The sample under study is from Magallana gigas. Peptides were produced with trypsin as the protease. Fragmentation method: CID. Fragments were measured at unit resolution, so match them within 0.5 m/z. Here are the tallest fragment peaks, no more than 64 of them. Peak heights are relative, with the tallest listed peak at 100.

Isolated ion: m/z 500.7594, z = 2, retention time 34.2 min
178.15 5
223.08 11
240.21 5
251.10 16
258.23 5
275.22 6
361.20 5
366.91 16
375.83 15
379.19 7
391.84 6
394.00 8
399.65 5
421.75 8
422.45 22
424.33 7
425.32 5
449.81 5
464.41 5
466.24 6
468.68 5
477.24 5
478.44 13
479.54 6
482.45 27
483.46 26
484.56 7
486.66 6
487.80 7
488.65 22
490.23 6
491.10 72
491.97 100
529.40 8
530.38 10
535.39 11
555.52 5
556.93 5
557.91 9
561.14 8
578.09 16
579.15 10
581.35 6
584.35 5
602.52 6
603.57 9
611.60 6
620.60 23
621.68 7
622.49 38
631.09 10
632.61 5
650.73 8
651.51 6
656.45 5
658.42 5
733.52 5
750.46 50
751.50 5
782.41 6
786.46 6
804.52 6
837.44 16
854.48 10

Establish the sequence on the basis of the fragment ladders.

With m/z 500.7594 and charge 2+, the precursor has a neutral mass of 999.504 Da.

Series: y; read from: C-terminus; start: water plus a proton (19.018):
y2 275.22: +256.20 = possibly K/Q + K/Q
y3 422.45: +147.23 = F
y4 535.39: +112.94 = L/I
y5 622.49: +87.10 = S
y6 750.46: +127.97 = K/Q
From the end of the y ladder to the whole peptide (MH+): 250.05 = a gap that could be C + F, or C + M(+15.99), or H + L/I, or S + Y

The b series goes from the N-terminus, and its starting value is a proton (1.007):
b2 251.10: +250.09 = a gap that could be C + F, or C + M(+15.99), or H + L/I, or S + Y
b3 379.19: +128.09 = K/Q
b4 466.24: +87.05 = S
b? 854.48: +388.24 = an unassigned stretch
Beyond the last b ion, up to the whole peptide (MH+, less water): 128.02 = K/Q

From b 854.48, y 275.22 and the neutral mass: 128.18 = K/Q

Partial sequence: (250.09 Da)(K/Q)SLF(K/Q)(K/Q). Each L may be isoleucine.

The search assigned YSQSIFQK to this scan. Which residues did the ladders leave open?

250.09 = YS (calculated 250.095)
The peptide's calculated mass is 999.503 Da.

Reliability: 0.99
Ions assigned: a2+ 223.08; b2+ 251.10; y2-NH3+ 258.23; y2+ 275.22; b3-H2O+ 361.20; y6-H2O++ 366.91; y6++ 375.83; b3+ 379.19; y3+ 422.45; b4+ 466.24; precursor-H2O++ 491.97; y4+ 535.39; y5+ 622.49; y6-NH3+ 733.52; y6+ 750.46; y6+ iso1 751.50; y7+ or b7-NH3+ 837.44; b7+ 854.48